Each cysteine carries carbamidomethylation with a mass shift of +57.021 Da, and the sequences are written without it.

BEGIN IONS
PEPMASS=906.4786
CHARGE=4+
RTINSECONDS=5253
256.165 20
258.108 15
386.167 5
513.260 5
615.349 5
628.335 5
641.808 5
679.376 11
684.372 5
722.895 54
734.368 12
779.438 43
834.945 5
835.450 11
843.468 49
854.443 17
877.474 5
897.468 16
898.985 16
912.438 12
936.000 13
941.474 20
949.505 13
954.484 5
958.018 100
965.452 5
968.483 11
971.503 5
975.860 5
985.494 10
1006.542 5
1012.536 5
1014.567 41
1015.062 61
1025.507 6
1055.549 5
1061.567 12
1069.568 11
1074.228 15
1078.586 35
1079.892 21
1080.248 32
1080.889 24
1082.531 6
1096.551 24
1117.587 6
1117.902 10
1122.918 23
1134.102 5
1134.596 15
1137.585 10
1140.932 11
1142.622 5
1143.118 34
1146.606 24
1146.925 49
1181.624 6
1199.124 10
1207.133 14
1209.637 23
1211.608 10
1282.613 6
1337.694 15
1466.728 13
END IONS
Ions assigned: 615.349 is y(12)(2+), 679.376 is y(13)(2+) +Q, 722.895 is y(14)(2+) +S, 779.438 is y(15)(2+) +L, 843.468 is y(16)(2+) +Q, 958.018 is y(18)(2+) +TQ, 1014.567 is y(19)(2+) +L, 1078.586 is y(20)(2+) +Q, 1143.118 is y(21)(2+) +E, 1207.133 is y(22)(2+) +Q, 1079.892 is y(30)(3+), 1122.918 is y(31)(3+) +E, 1146.606 is y(32)(3+) +A, 256.165 is b(3) +ALA, 854.443 is b(8), 968.483 is b(10) +GG, 1096.551 is b(11) +Q, 1209.637 is b(12) +L, 1337.694 is b(13) +Q, 1466.728 is b(14) +E, 684.372 is y(6)-17, 834.945 is y(16)-17(2+), 898.985 is y(17)-17(2+), 949.505 is y(18)-17(2+), 1069.568 is y(20)-18(2+), 1134.102 is y(21)-18(2+), 1134.596 is y(21)-17(2+), 258.108 is int QE, 386.167 is int QEQ, 835.450 is y(16)-17(2+) 13C, 1015.062 is y(19)(2+) 13C
Ranked matches:
1. ALAEGQQRGGQLQEQLTQQLSQALSSAVAGRLER isolated at M+1, fairly confident, 90%
PTMs: none | Bond coverage: 16 of 33 | Source protein: Enhancer of mRNA-decapping protein 4 (EDC4, Q6P2E9) | Position in protein: 1008-1041 | Protein's organism: Homo sapiens | Order taken from the database: A1-L2, G5-R8, T17-Q18, A23-R34

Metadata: Source species: Homo sapiens. Recorded for this sample: clinical group: rheumatoid arthritis; material: CD14+ monocytes; method: LC-MS/MS Q Exactive. Protease: trypsin. Ions fragmented via HCD.